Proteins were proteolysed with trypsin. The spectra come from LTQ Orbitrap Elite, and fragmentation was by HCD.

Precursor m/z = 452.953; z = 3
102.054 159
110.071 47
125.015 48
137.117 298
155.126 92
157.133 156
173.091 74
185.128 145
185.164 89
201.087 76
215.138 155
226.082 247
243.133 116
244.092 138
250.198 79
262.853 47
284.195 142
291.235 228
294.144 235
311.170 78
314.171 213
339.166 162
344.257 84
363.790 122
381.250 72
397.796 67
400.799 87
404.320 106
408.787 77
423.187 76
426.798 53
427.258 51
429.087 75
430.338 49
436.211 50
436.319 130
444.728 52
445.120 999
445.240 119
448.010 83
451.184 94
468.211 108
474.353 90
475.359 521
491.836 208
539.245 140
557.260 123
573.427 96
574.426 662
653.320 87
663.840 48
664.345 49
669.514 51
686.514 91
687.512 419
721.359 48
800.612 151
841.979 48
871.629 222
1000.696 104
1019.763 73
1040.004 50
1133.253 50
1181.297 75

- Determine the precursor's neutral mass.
  Mass (neutral) 1355.837 Da, computed as (m/z − 1.00728) × 3.

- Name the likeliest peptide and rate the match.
  ENLEALLVALK[Label:13C(6)15N(2)]K[Label:13C(6)15N(2)]
Match confidence: 99%
Other contenders: n/a

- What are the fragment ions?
  a1 102.054 | y1-H2O 137.117 | y1 155.126 | int AL-CO 157.133 | int EA-CO 173.091 | int AL 185.128 | int EA 201.087 | int LE-CO 215.138 | b2-H2O 226.082 | int LE 243.133 | b2 244.092 | int LK[Label:13C(6)15N(2)] 250.198 | int LVA 284.195 | y2 291.235 | int LEA 314.171 | b3-H2O 339.166 | y6 2+ 344.257 | y7 2+ 400.799 | y3 404.320 | y8 2+ 436.319 | b4-H2O 468.211 | y4 475.359 | y9-H2O 2+ 491.836 | b5-H2O 539.245 | b5 557.260 | y5 574.426 | b6-NH3 653.320 | y6 687.512 | y8 871.629

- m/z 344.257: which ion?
  The peak at m/z 344.257 is the ion y6 2+, which here means the last 6 residues (LVALKK), charge 2+.